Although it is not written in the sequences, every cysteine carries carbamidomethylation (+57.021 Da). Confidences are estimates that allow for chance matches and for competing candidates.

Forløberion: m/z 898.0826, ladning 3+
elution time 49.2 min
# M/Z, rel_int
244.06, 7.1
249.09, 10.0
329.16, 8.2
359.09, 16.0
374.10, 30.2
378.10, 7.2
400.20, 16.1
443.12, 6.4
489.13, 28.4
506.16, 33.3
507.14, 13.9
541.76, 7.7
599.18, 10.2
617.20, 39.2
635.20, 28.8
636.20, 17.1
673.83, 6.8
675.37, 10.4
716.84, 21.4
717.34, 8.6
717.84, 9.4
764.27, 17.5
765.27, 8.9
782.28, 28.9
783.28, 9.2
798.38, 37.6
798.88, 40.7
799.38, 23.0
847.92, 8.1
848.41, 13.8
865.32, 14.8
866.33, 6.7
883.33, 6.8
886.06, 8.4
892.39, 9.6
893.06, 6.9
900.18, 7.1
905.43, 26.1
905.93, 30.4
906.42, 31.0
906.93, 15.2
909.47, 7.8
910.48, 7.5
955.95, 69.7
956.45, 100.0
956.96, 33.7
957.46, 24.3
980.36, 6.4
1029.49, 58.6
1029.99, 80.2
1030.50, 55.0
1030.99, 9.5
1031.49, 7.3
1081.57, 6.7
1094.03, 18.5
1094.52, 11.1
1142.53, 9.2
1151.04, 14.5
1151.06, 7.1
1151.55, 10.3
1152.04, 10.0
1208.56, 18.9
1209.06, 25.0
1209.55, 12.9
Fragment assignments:
ion	m/z
y3	329.16
y4	400.20
y6	675.37
y8	909.47
y10	1081.57
y12 2+	673.83
y13 2+	716.84
y14 2+	798.88
y16 2+	905.93
y17 2+	956.45
y18 2+	1029.99
y19 2+	1094.03
y20 2+	1151.04
y21 2+	1208.56
b5	635.20
b6	782.28
b7	883.33
b4-H2O	489.13
b5-H2O	617.20
b6-H2O	764.27
b7-H2O	865.32
a2	249.09
b3-H2O or y7 2+	374.10
y15 2+ or b14-H2O 2+	847.92
b6-H2O isotope	765.27
b6 isotope	783.28
Best match: EFDDQFTDVYSTYTAYAFKAPGR
ID confidence: confident, 99%
Modifications: none
Molecular formula: C124H170N28O40
Calculated monoisotopic mass: 2691.2129 Da
Mass error: +4.8 ppm
Matched intensity: 47%
Bond coverage: 14 of 22
Protein match: Ubiquinol-cytochrome-c reductase complex core protein 2, mitochondrial (P43265)
Location: 293-315
Precursor neutral mass: 2691.226 Da

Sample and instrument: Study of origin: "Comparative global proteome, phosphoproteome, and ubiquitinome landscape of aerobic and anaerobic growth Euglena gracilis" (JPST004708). The sample was sourced from Euglena gracilis. The proteins underwent trypsin digestion. Low-resolution MS/MS; allow 0.5 m/z on fragment masses.